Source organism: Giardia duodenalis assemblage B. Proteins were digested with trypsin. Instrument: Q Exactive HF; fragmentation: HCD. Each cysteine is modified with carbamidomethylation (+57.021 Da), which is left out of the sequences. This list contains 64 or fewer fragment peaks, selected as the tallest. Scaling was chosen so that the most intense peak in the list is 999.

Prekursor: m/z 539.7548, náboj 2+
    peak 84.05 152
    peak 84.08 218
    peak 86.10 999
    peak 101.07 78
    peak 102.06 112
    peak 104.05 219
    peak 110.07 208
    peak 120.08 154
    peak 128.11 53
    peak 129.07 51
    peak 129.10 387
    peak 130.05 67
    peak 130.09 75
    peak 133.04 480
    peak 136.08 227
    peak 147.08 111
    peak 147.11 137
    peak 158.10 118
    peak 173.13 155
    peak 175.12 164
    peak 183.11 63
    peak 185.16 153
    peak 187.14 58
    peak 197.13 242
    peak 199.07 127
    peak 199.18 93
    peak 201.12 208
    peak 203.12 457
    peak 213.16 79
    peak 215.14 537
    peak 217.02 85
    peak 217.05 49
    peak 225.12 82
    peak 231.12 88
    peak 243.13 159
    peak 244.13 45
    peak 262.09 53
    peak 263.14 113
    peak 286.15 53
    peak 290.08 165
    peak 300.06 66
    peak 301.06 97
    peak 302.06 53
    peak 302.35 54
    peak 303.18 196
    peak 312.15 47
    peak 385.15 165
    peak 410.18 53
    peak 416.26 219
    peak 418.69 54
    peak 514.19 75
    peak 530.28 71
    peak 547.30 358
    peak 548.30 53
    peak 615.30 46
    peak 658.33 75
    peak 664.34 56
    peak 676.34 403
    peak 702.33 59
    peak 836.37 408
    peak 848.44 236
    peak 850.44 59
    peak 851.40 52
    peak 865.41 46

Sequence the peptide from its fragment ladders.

Precursor at m/z 539.7548 and 2+, hence neutral mass 1077.495 Da.

y fragments, read from the C-terminus, starting with one water and one proton (19.018):
y1 147.08: +128.06 = Q
y2 303.18: +156.10 = R
y3 416.26: +113.08 = L/I
y4 547.30: +131.04 = M
y5 676.34: +129.04 = E
y6 836.37: +160.03 = C(+57.02)
Gap from the last y ion to MH+: 242.13 = a gap that may be E + L/I, or K + N (this step gives no order)

Sequence with mass gaps: [gap 242.13]CEMLRQ. Any L could be I.

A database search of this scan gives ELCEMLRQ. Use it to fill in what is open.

The gap of 242.13 is EL, calculated 242.127.
The peptide's calculated mass is 1077.495 Da.

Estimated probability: 99%
Explained peaks: imm(E-H2O) 84.05, imm(L/I) 86.10, imm(Q) 101.07, a(1) 102.06, imm(M) 104.05, y(1)-H2O 129.07, y(1)-NH3 130.05, imm(C(cam)) 133.04, y(1) 147.08, a(2) 215.14, b(2)-H2O 225.12, b(2) 243.13, int. CE-CO 262.09, y(2)-NH3 286.15, int. CE 290.08, y(2) 303.18, b(3)-H2O 385.15, y(6)-NH3^2 410.18, y(3) 416.26, y(6)^2 418.69, b(4)-H2O 514.19, y(4)-NH3 530.28, y(4) 547.30, y(5)-H2O 658.33, y(5) 676.34, y(6) 836.37